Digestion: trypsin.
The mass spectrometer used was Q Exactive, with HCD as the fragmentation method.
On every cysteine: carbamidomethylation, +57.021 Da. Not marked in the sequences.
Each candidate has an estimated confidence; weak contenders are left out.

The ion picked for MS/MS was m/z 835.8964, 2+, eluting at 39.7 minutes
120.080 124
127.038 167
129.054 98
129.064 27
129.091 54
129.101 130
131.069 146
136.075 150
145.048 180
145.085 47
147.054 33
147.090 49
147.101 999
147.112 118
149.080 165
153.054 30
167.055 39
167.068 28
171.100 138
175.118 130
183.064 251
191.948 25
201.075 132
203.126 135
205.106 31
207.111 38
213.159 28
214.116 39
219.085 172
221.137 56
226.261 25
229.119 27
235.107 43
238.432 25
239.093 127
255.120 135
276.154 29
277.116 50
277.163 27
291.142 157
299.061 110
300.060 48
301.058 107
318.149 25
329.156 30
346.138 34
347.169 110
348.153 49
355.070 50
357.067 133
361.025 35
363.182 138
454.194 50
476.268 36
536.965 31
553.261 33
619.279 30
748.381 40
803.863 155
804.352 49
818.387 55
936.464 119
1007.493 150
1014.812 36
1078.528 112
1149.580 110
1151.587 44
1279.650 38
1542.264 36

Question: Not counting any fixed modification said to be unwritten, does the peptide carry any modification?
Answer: No reportable modification.

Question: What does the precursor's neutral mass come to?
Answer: Take the m/z, subtract 1.00728, multiply what remains by 2, and you get 1669.778 Da.

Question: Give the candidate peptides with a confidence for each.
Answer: GTSFEAAATSGGSAISEK (high)

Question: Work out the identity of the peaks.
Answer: immonium F 120.08; y1-H2O 129.10; y1 147.11; y2 276.15; y3 363.18; y4 476.27; y8 748.38; y9-NH3 818.39; y10 936.46; y11 1007.49; y12 1078.53; y13 1149.58

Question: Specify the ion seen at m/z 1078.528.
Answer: m/z 1078.528 is y12: the last 12 residues (AATSGGSAISEK), charge 1+.

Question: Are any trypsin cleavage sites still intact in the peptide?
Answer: Zero.

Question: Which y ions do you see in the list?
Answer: y1, y2, y3, y4, y8, y10, y11, y12 and y13.

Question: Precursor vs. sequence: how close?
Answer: Expected m/z 835.8970; deviation -0.8 ppm.